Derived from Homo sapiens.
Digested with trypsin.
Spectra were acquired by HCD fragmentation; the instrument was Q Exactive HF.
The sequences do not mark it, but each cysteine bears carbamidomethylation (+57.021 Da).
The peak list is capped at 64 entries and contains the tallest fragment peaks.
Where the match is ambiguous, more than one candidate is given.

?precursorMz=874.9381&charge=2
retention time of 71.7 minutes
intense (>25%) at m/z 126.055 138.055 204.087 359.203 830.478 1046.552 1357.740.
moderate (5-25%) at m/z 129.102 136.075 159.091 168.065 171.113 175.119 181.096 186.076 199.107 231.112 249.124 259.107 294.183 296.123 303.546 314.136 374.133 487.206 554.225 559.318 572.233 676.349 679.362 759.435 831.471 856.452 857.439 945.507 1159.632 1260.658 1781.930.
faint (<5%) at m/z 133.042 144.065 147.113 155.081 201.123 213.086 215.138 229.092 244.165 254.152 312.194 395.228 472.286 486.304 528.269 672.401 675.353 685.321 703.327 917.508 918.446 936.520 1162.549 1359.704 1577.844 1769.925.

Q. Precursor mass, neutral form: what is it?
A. 1747.862 Da = 2 × (m/z − 1.00728).

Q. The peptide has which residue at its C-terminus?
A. That is arginine (R).

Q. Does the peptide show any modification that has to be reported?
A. No.

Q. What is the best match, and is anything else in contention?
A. EFDPTITDASLSLPSR - 99%

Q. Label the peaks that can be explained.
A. 175.12: y1 +R; 359.20: y3 +PS; 472.29: y4 +L; 559.32: y5 +S; 672.40: y6 +L; 759.44: y7 +S; 830.48: y8 +A; 945.51: y9 +D; 1046.55: y10 +T; 1159.63: y11 +I; 1260.66: y12 +T; 1357.74: y13 +P; 679.36: y13++; 703.33: b6; 259.11: b2-H2O; 374.13: b3-H2O; 572.23: b5-H2O; 685.32: b6-H2O; 249.12: a2; 171.11: internal-PT-CO; 181.10: internal-PT-H2O; 199.11: internal-PT; 201.12: internal-SL; 213.09: internal-DP; 215.14: internal-TI; 294.18: internal-PTI-H2O; 296.12: internal-DPT-H2O; 312.19: internal-PTI; 314.14: internal-DPT; 528.27: internal-PTITD

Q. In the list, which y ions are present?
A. y1, y3, y4, y5, y6, y7, y8, y9, y10, y11, y12 and y13.

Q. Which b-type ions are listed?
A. b6.

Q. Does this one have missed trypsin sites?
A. Zero.

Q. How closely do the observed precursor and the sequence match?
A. Taking 874.9387 as the calculated m/z, the error equals -0.7 ppm.